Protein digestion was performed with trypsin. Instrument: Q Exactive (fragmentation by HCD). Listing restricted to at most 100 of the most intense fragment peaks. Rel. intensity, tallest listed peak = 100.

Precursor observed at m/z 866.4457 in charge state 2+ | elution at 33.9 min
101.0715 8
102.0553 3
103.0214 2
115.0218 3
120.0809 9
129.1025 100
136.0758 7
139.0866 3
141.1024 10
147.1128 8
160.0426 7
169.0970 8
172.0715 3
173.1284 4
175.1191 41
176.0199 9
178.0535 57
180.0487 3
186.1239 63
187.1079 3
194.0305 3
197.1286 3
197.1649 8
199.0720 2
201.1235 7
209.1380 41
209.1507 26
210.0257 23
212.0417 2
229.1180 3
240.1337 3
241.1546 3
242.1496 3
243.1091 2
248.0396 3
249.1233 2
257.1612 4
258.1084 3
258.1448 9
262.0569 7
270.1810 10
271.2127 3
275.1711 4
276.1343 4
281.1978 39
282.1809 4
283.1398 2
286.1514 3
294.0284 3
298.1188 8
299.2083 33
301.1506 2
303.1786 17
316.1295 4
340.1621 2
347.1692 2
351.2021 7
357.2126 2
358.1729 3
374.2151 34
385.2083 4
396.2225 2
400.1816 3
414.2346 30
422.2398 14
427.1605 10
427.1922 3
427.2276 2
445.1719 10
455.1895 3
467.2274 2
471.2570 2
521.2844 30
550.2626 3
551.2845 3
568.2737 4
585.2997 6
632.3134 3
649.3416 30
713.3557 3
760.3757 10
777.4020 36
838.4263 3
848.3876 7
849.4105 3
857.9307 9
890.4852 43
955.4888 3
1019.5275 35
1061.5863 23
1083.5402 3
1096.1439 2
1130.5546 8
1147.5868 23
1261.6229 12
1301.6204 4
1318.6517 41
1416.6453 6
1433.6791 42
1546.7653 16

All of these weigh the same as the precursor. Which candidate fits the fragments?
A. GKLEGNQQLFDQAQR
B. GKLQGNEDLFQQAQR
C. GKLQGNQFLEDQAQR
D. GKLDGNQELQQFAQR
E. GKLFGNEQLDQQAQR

GKLDGNQELQQFAQR, option D. Number of matched b and y ions: 7 for A, 10 for B, 7 for C, 21 for D and 7 for E.

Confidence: 99%
Assignments:
- imm Q, 101.0715
- imm E, 102.0553
- imm F, 120.0809
- b2-17, 169.0970
- GN internal, 172.0715
- y1, 175.1191
- b2, 186.1239
- LD-28 internal, 201.1235
- LD internal, 229.1180
- LQ internal, 242.1496
- NQ internal, 243.1091
- QE internal, 258.1084
- a3, 271.2127
- QF internal, 276.1343
- b3-18, 281.1978
- b3-17, 282.1809
- y2-17, 286.1514
- b3, 299.2083
- y2, 303.1786
- QFA internal, 347.1692
- KLD internal, 357.2126
- y3, 374.2151
- b4-18, 396.2225
- LDGN internal, 400.1816
- b4, 414.2346
- b5, 471.2570
- y4, 521.2844
- b6-17, 568.2737
- b6, 585.2997
- y5-17, 632.3134
- y5, 649.3416
- b7, 713.3557
- y6-17, 760.3757
- y6, 777.4020
- precursor-17^2, 857.9307
- y7, 890.4852
- b9, 955.4888
- y8, 1019.5275
- b10, 1083.5402
- y9-17, 1130.5546
- y9, 1147.5868
- y10, 1261.6229
- y11-17, 1301.6204
- y11, 1318.6517
- y12-17, 1416.6453
- y12, 1433.6791
- y13, 1546.7653